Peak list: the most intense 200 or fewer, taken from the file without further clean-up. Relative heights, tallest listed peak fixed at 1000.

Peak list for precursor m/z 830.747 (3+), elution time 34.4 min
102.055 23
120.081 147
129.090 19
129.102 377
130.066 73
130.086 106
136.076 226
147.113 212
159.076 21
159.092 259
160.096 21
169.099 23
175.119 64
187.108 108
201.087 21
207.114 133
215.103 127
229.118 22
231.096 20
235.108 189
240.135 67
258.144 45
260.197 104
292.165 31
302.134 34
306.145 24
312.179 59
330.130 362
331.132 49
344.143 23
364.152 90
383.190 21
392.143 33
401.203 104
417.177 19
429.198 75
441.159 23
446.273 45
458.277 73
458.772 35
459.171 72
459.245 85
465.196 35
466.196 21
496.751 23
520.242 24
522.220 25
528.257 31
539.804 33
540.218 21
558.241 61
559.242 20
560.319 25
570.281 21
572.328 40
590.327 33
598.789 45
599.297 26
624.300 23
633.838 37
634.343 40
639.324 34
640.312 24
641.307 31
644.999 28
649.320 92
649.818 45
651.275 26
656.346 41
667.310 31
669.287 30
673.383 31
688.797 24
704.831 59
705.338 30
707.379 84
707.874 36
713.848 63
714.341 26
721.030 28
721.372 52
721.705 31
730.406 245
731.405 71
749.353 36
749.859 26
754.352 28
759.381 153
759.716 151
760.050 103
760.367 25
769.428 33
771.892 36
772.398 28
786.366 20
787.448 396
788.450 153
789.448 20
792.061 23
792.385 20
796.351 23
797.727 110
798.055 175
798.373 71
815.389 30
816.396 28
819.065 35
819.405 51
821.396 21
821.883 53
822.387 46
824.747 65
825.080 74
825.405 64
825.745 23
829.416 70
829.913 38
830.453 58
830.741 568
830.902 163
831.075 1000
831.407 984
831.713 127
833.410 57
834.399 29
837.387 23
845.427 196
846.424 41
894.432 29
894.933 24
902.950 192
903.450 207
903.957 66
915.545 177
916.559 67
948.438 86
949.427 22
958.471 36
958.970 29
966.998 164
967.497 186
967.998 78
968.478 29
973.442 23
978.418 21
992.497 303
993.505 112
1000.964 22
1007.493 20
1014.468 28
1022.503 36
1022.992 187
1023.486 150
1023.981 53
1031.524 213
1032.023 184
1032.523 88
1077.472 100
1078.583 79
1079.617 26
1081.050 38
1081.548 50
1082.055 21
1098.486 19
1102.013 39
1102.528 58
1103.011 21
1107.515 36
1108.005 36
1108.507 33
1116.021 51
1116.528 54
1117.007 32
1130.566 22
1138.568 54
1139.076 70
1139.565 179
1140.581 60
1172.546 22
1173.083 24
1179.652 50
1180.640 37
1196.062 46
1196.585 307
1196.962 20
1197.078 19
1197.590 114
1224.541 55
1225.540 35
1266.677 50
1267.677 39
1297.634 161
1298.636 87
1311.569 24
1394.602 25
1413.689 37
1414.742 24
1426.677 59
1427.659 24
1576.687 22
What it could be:
1. VDDVEKFDEFSTYKGGLNWIK - very high
Share of listed intensity explained: 64%
Bond coverage: 18 of 20
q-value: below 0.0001
Protein's organism: Methanococcus maripaludis
Residues the ladder does not order: G15-L17
Fragment matches:
mz,ion
102.06,imm(E)
120.08,imm(F)
129.10,y(1)-H2O+
130.09,y(1)-NH3+
136.08,imm(Y)
147.11,y(1)+
159.09,imm(W)
160.10,imm(W) 13C
187.11,a(2)+
215.10,b(2)+
229.12,int(VE)
240.14,int(EK-H2O)
258.14,int(EK)
260.20,y(2)+
292.17,int(YK)
302.13,a(3)+
330.13,b(3)+
331.13,b(3)+ 13C
344.14,int(DVE)
392.14,int(FDE)
401.20,a(4)+
429.20,b(4)+
446.27,y(3)+
458.28,y(8)++
459.17,int(DDVE)
520.24,int(EKFD)
539.80,y(9)++
558.24,b(5)+
559.24,b(5)+ 13C
560.32,y(4)+
590.33,y(10)++
633.84,y(11)++
634.34,y(11)++ 13C
707.38,y(12)++
759.38,y(19)+++
759.72,y(19)+++ 13C
760.05,y(19)+++ 13C2
771.89,y(13)++
772.40,y(13)++ 13C
787.45,y(7)+
788.45,y(7)+ 13C
789.45,y(7)+ 13C2
797.73,y(20)+++
798.06,y(20)+++ 13C
815.39,b(7)-H2O+
816.40,b(7)-H2O+ 13C
824.75,parent-H2O+++
825.08,parent-H2O+++ 13C
830.74,parent+++
831.08,parent+++ 13C
831.41,parent+++ 13C2
833.41,b(7)+
894.43,y(15)-NH3++
894.93,y(15)-NH3++ 13C
902.95,y(15)++
903.45,y(15)++ 13C
903.96,y(15)++ 13C2
915.55,y(8)+
948.44,b(8)+
958.47,y(16)-NH3++
958.97,y(16)-NH3++ 13C
967.00,y(16)++
967.50,y(16)++ 13C
968.00,y(16)++ 13C2
1014.47,b(18)-NH3++
1022.50,y(17)-H2O++
1022.99,b(18)++
1023.49,b(18)++ 13C
1023.98,b(18)++ 13C2
1031.52,y(17)++
1032.02,y(17)++ 13C
1032.52,y(17)++ 13C2
1077.47,b(9)+
1081.05,y(18)++
1081.55,y(18)++ 13C
1082.06,y(18)++ 13C2
1107.52,b(19)-NH3++
1116.02,b(19)++
1116.53,b(19)++ 13C
1138.57,y(19)++
1139.08,y(19)++ 13C
1172.55,b(20)++
1179.65,y(10)+
1196.06,y(20)++
1224.54,b(10)+
1225.54,b(10)+ 13C
1266.68,y(11)+
1267.68,y(11)+ 13C
1311.57,b(11)+
1394.60,b(12)-H2O+
Further peaks fit a co-eluting peptide: YAETGFFDGTIFHR [z=2] - y(1)+ 175.12, b(2)+ 235.11, y(2)+ 312.18, b(3)+ 364.15, y(3)+ 459.25, b(4)+ 465.20, b(5)+ 522.22, y(4)+ 572.33, b(6)+ 669.29, y(5)+ 673.38, y(7)+ 845.43, y(8)+ 992.50, y(9)+ 1139.57, y(10)+ 1196.59, y(11)+ 1297.63, y(12)+ 1426.68

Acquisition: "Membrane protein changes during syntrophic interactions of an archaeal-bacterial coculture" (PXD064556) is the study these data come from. Organisms in this study: Nitratidesulfovibrio vulgaris str. Hildenborough and Methanococcus maripaludis S2. Conditions of this sample: treatment: monoculture; material: whole cells; medium: CCMA medium, anaerobic, 37 °C; time: stationary phase. Digestion was done with trypsin. MS instrument: Orbitrap Exploris 480 | fragmentation: HCD.